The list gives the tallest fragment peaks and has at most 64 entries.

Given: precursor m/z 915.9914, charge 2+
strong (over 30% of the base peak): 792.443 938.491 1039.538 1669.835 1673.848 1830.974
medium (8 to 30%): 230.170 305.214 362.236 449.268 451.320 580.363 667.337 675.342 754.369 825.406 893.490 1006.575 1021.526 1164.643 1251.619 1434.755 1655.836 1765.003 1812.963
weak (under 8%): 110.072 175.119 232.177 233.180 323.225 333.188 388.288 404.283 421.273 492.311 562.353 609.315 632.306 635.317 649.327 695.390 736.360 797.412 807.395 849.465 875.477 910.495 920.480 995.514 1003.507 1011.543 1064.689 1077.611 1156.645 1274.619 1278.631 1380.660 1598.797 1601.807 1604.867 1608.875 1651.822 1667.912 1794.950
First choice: (+304.21)-GSW(+31.99)SALTPDEK(+304.21)
Match probability: 90%
Also possible: none close
Molecular formula: C68[13C]14H129N15[15N]4O27 | Error: +1.4 ppm | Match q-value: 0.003 | Species: Python bivittatus | Neutral mass: 1829.968 Da | Order not fixed by the main ion series: none
Fragment assignments: 305.214 [intact tag], 362.236 [b1], 421.273 [a2], 449.268 [b2], 451.320 [y1], 562.353 [y2-H2O], 580.363 [y2], 649.327 [b3-H2O], 667.337 [b3], 695.390 [y3], 736.360 [b4-H2O], 754.369 [b4], 792.443 [y4], 797.412 [a5], 807.395 [b5-H2O], 825.406 [b5], 875.477 [y5-H2O], 893.490 [y5], 910.495 [a6], 920.480 [b6-H2O], 938.491 [b6], 1006.575 [y6], 1011.543 [a7], 1021.526 [b7-H2O], 1039.538 [b7], 1077.611 [y7], 1164.643 [y8], 1251.619 [b9], 1380.660 [b10], 1830.974 [parent]

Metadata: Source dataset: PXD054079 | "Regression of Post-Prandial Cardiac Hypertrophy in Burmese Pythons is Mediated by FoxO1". Organism: Python bivittatus. Experimental condition: material: heart ventricle tissue; mixed: pooled feeding timepoints (TMT multiplex). Proteolytic enzyme: trypsin. Instrument used: Q Exactive HF-X. Fragment m/z values are singly charged equivalents where a charge could be assigned, and as recorded otherwise.